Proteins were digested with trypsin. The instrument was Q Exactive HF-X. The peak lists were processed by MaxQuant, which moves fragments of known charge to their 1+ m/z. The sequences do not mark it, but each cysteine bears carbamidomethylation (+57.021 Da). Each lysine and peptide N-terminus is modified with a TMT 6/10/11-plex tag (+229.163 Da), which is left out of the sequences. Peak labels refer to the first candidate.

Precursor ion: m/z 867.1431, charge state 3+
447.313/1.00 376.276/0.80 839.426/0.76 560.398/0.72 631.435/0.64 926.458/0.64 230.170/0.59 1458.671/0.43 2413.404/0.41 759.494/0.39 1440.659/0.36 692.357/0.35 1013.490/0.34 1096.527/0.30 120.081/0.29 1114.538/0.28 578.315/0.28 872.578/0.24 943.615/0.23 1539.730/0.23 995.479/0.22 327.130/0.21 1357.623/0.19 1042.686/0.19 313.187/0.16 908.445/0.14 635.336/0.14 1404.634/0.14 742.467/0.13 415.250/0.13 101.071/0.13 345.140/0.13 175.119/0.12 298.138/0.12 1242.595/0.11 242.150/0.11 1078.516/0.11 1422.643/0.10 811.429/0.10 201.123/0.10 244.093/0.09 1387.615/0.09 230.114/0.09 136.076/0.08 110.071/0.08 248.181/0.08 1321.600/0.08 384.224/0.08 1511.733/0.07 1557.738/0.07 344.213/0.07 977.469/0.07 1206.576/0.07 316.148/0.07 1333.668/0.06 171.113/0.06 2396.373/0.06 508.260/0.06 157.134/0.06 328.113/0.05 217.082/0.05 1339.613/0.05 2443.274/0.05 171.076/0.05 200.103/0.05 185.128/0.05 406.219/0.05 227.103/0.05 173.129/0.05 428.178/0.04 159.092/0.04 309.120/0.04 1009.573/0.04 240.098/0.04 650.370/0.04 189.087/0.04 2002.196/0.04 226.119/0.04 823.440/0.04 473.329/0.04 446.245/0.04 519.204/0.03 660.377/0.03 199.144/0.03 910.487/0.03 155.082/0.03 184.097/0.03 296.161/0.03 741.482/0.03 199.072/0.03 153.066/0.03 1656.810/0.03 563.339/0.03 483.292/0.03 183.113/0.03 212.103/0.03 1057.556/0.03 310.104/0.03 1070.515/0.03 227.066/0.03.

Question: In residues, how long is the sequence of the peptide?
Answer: 21 residues long.

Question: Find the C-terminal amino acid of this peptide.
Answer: Lysine [K].

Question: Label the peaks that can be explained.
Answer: y2 at 447.313, y1 at 376.276, b6 at 839.426, y3 at 560.398, y4 at 631.435, b7 at 926.458, cleaved tag at 230.170, b12 at 1458.671, y5 at 759.494, b12-H2O at 1440.659, b5 at 692.357, b8 at 1013.490, b9-H2O at 1096.527, F immonium at 120.081, b9 at 1114.538, b3 at 578.315, y6 at 872.578, y7 at 943.615, b13-H2O at 1539.730, b8-H2O at 995.479, internal TQD-H2O at 327.130, b11 at 1357.623, y8 at 1042.686, internal ALQ at 313.187, b7-H2O at 908.445, b4 at 635.336, y5-NH3 at 742.467, b2 at 415.250, Q immonium at 101.071, internal TQD at 345.140, b10 at 1242.595, internal LQ at 242.150, a6 at 811.429, internal TV at 201.123, internal QD at 244.093, internal TQ at 230.114, Y immonium at 136.076, internal ALQA at 384.224, b13 at 1557.738, b1 at 344.213, internal VA at 171.113, internal AL-CO at 157.134, internal DT at 217.082, b11-H2O at 1339.613, internal ST-H2O at 171.076, internal QA at 200.103, internal AL at 185.128, internal TV-CO at 173.129, internal ST at 189.087, internal VV at 199.144, internal DT-H2O at 199.072, b14 at 1656.810, internal TV-H2O at 183.113, internal TQ-H2O at 212.103

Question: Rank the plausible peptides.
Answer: NAYGGFSSTQDTVVALQALAK - 99%

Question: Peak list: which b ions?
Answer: b1, b2, b3, b4, b5, b6, b7, b8, b9, b10, b11, b12, b13 and b14.

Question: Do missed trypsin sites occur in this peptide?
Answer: There are none.

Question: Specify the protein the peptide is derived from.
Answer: Alpha-2-macroglobulin-like protein 1 (A2ML1, A8K2U0), residues 1230 to 1250.